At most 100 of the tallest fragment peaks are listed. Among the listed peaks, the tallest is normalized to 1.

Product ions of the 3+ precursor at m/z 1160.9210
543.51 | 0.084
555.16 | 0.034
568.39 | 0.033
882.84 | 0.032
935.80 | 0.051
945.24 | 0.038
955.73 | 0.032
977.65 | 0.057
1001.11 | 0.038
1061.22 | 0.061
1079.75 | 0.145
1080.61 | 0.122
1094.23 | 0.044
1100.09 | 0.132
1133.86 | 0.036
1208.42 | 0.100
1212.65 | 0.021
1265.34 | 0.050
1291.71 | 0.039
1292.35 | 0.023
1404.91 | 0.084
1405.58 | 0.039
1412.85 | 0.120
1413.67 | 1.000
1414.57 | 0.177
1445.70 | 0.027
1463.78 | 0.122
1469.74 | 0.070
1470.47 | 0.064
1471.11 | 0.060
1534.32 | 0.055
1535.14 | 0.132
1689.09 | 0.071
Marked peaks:
- 977.65: y9
- 1463.78: y13
- 1689.09: y16
- 1079.75: y21²⁺
- 1208.42: y24²⁺
- 1413.67: y28²⁺
- 1469.74: y29²⁺
- 1534.32: y30²⁺
- 543.51: b5
- 1445.70: y13-H2O
- 935.80: b9-H2O
Assignment: AITQELPSLLGSIGLGKNPGAPNC(+57.02)DKTGC(+57.02)GETPK, 90%
Mods: carbamidomethylation on C24 and carbamidomethylation on C29 | Calculated mass: 3479.7389 Da | Error: +0.7 ppm | Protein: Sarcalumenin (Srl, Q7TQ48) | Position in protein: 433-466 | Species: Mus musculus | Observed mass: 3479.741 Da | Order taken from the database: A1-Q4, P7-L10, G11-I13, G14-N18, P19-A21, P22-D25, K26-K34

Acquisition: Sample organism: Mus musculus. Peptides were produced with trypsin as the protease. The spectra were recorded on LTQ Orbitrap Elite. Expect fragment mass errors of up to 0.5 m/z.